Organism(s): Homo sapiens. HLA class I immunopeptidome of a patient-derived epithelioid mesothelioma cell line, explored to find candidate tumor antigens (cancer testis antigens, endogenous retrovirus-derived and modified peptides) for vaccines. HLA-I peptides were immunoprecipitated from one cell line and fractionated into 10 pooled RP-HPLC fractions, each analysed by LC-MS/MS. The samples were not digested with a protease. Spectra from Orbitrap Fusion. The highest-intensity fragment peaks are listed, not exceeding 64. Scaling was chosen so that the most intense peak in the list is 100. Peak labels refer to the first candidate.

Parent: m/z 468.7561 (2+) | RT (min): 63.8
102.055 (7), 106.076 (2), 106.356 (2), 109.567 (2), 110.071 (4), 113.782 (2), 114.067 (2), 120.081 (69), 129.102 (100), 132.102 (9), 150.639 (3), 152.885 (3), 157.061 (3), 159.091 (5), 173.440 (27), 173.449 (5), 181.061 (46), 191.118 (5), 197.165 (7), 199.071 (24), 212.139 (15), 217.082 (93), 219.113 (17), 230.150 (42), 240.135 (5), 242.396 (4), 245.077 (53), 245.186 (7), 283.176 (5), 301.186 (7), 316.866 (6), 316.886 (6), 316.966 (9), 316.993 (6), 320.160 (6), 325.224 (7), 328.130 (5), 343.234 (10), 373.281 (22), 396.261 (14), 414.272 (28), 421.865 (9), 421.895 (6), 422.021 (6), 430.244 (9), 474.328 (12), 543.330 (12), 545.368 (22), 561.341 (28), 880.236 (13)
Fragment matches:
102.06,immonium E
120.08,immonium F
132.10,y1
217.08,a2
245.08,b2
245.19,y2
283.18,int(ATK-H2O)
301.19,int(ATK)
320.16,int(FAT)
325.22,int(TKL-H2O)
343.23,int(TKL)
373.28,y3
414.27,int(ATKL)
474.33,y4
545.37,y5
Call: DEFATKLI
Match probability: 0.99
Modified residues: none; Chemical formula: C43H69N9O14; Precursor error: +1.3 ppm; Intensity explained: 44%; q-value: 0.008; Protein's organism: Homo sapiens